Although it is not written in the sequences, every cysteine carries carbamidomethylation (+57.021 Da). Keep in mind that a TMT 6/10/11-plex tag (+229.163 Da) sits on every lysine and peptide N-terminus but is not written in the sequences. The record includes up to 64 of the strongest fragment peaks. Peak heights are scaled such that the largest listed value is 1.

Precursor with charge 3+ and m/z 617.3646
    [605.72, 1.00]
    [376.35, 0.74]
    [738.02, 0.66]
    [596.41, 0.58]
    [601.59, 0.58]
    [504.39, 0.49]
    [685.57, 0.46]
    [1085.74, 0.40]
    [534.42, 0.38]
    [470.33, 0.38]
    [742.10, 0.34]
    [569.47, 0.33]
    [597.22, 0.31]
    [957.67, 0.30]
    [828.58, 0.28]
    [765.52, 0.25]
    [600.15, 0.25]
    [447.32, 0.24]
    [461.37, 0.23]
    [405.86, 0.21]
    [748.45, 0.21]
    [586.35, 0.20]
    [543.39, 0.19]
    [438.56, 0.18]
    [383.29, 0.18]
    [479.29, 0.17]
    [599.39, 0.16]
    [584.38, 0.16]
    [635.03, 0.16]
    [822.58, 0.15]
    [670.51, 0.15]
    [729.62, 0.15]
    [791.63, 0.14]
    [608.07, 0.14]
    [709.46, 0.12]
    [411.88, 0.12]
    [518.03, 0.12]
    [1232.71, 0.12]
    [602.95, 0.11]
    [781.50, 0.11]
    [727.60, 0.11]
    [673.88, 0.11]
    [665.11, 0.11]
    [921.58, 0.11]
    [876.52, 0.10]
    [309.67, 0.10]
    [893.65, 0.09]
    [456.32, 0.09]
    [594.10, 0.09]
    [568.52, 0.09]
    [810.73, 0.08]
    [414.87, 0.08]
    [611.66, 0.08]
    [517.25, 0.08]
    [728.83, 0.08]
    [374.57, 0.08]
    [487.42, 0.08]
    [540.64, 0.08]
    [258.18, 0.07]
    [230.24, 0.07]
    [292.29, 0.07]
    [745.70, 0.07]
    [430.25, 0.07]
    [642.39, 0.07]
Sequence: LLITGTEQFNQK (prob. 99%)
PTMs: only the fixed ones
Elemental formula: C78[13C]8H142N18[15N]2O24
Calculated monoisotopic mass: 1849.0715 Da
Mass error: +0.3 ppm
Matched intensity: 51%
Source protein: Golgi-specific brefeldin A-resistance guanine nucleotide exchange factor 1 (GBF1, Q92538)
Position in protein: 703-714
Neutral mass: 1849.072 Da
Order not shown by the fragments: L1-L2
Matched peaks: 376.35 (y1) | 383.29 (y4++) | 405.86 (b6-H2O++) | 414.87 (b6++) | 447.32 (y5++) | 456.32 (b2) | 470.33 (b7-H2O++) | 479.29 (b7++) | 487.42 (y2-NH3) | 504.39 (y2) | 534.42 (b8-H2O++) | 543.39 (b8++) | 569.47 (b3) | 608.07 (b9-H2O++) | 611.66 (parent-H2O+++) | 665.11 (b10-H2O++) | 670.51 (b4) | 673.88 (b10++) | 709.46 (b5-H2O) | 727.60 (b5) | 738.02 (b11++) | 745.70 (y11-H2O++) | 748.45 (y4-NH3) | 765.52 (y4) | 828.58 (b6) | 876.52 (y5-NH3) | 893.65 (y5) | 957.67 (b7) | 1085.74 (b8) | 1232.71 (b9)

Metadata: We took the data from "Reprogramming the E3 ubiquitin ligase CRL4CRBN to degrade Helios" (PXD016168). Sample source (organism): Homo sapiens. Recorded for this sample: run type: fraction series; strain: Jurkat; material: cells; health: T-cell acute lymphoblastic leukemia cell line; time: 4 hours; tmt channels: vehicle (DMSO) x3, ALV1 1 µM, ALV2 1 µM; fraction: 24. Digestion of the proteins employed trypsin. Acquisition details: instrument Orbitrap Fusion Lumos, fragmentation CID. Fragment m/z values are accurate only to about 0.5.